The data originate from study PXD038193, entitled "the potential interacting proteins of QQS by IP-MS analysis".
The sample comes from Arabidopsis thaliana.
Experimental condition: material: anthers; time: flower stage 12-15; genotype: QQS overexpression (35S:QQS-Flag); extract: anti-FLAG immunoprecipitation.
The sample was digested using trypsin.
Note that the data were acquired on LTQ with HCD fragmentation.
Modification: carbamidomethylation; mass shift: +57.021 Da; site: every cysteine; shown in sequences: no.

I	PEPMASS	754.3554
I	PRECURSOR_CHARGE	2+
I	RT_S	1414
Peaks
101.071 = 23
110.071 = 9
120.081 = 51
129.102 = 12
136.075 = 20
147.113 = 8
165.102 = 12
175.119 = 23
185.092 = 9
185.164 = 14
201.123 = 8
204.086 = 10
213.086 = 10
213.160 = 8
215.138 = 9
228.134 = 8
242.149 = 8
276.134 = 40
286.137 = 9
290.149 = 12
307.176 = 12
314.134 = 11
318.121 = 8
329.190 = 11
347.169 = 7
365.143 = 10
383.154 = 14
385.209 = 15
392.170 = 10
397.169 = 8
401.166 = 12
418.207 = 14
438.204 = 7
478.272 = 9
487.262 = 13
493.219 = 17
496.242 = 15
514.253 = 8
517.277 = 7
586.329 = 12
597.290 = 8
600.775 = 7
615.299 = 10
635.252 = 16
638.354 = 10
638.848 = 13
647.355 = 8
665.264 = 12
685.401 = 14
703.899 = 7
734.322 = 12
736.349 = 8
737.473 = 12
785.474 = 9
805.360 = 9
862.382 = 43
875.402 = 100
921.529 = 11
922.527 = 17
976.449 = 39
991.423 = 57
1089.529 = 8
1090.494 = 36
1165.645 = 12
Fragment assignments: 101.071 Imm-Q | 120.081 Imm-F | 175.119 y1 | 228.134 internal-GAV | 286.137 internal-VEG | 290.149 b3 | 318.121 y2-NH3 | 347.169 internal-AFQ | 392.170 y3 | 418.207 b4 | 517.277 b5 | 600.775 y11-H2O++ | 635.252 y5 | 734.322 y6 | 805.360 y7 | 862.382 y8 | 991.423 y9 | 1090.494 y10
Putative peptide: AAFQVEGAVNEGCR
Confidence in the match: 99%
Formula: C62H98N20O22S | Calculated mass: 1506.6885 Da | Mass error: +5.1 ppm | Matched intensity: 35% | Backbone bonds with an ion: 9 of 13 | Precursor neutral mass: 1506.696 Da | Order not shown by the fragments: A1-F3, N10-E11, G12-C13